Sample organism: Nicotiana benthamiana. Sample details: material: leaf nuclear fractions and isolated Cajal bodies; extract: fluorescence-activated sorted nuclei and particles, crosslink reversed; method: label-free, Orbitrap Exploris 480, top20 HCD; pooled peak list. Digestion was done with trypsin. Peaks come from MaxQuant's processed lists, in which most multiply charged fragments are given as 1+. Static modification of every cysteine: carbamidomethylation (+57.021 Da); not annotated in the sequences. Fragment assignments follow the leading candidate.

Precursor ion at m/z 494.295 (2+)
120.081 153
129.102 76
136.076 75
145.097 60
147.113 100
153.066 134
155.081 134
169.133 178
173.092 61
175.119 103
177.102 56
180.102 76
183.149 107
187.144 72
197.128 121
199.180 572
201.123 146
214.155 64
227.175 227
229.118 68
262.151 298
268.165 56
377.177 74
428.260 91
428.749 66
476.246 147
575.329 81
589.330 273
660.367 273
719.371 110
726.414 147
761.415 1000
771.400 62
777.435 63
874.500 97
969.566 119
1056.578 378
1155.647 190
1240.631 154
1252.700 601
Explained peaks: TA-CO internal at 145.097; TA-H2O internal at 155.081; TA internal at 173.092; y1 at 175.119; a2 at 199.180; b2 at 227.175; y2 at 262.151; y3 at 377.177; y8-H2O^2+ at 428.749; y4 at 476.246; y5 at 589.330; y6 at 660.367; y7 at 761.415; y8 at 874.500
Ranking: {"LLTALVDSR": 0.99}
Mods: none
Elemental formula: C43H78N12O14
Monoisotopic mass: 986.5760 Da
Explained intensity: 49%
Precursor neutral mass: 986.575 Da
Residues the ladder does not order: none